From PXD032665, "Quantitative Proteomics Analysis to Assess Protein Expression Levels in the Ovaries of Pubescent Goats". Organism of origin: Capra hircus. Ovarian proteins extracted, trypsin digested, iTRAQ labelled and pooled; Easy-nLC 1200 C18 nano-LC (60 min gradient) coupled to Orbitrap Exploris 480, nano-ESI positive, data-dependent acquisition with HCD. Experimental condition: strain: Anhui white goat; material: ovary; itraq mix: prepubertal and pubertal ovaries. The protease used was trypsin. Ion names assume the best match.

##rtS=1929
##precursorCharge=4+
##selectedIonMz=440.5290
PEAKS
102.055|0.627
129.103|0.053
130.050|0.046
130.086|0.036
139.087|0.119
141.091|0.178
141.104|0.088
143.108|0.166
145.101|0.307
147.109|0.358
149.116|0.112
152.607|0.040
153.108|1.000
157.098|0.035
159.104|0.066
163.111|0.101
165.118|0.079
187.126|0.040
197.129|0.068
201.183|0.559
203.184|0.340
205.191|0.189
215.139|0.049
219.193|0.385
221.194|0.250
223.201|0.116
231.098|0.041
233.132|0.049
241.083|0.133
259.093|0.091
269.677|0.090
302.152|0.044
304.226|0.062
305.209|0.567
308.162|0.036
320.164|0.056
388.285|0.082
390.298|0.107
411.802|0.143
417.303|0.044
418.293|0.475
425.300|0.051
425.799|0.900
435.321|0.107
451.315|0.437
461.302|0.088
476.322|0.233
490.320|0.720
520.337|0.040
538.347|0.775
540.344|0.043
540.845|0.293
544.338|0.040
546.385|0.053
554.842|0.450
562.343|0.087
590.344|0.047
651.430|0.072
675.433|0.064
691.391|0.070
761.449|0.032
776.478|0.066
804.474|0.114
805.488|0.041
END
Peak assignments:
imm E 102.055
y2(2+) 269.677
tag ion 305.209
a1 390.298
b1 418.293
b2(2+) 425.799
y1 451.315
b3(2+) 490.320
y2-H2O 520.337
y2 538.347
b4(2+) 554.842
y3 651.430
internal-K(itraq8)EE 691.391
internal-K(itraq8)EEI 804.474
First choice: (itraq8)-LK(itraq8)EEISK(itraq8)
Assignment confidence: 99%
Calculated monoisotopic mass: 1758.1019 Da
Mass error: -8.5 ppm
Backbone bonds with an ion: 6 of 6
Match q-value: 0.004
Neutral mass: 1758.087 Da
Order not shown by the fragments: none